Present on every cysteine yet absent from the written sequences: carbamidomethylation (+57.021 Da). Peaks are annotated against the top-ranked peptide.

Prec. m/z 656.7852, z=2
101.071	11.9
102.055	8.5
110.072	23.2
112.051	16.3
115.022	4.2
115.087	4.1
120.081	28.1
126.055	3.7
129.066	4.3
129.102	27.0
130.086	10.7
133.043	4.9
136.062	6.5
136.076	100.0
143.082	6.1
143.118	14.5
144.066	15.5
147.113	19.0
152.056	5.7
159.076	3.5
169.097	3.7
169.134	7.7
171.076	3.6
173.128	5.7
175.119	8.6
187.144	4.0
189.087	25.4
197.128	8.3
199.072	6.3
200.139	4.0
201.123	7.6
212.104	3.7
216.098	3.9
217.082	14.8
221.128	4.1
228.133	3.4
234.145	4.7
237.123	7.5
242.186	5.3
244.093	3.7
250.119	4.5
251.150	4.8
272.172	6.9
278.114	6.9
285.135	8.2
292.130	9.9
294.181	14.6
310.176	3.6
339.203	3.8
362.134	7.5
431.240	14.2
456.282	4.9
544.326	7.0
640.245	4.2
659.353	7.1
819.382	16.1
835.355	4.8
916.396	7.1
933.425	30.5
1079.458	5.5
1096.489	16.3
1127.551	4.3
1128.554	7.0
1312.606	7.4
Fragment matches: 147.113: y1, 294.181: y2, 431.240: y3, 544.326: y4, 659.353: y5, 819.382: y6, 933.425: y7, 1096.489: y8, 217.082: b2, 129.102: y1-H2O, 130.086: y1-NH3, 916.396: y7-NH3, 1079.458: y8-NH3, 199.072: b2-H2O, 362.134: b3-H2O, 189.087: a2, 250.119: internal YN-CO, 251.150: internal LH, 278.114: internal YN, 285.135: internal HF, 110.072: immonium H, 120.081: immonium F, 133.043: immonium C(cam), 136.076: immonium Y
Putative IDs: {"DTYNCDLHFK": "99%"}
Modified residues: only the fixed ones
Elemental formula: C57H81N15O19S
Calculated monoisotopic mass: 1311.5554 Da
Bonds covered: 8 of 9
Observed mass: 1311.556 Da
Termini: one end was not made by the enzyme
Order not fixed by the main ion series: D1-T2

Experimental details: The material is from Mus musculus. Sample details: strain: NOD; material: pancreatic islets. Digested with trypsin. Spectrometer: timsTOF. Charge deconvolution was applied to those fragments whose charge was readable.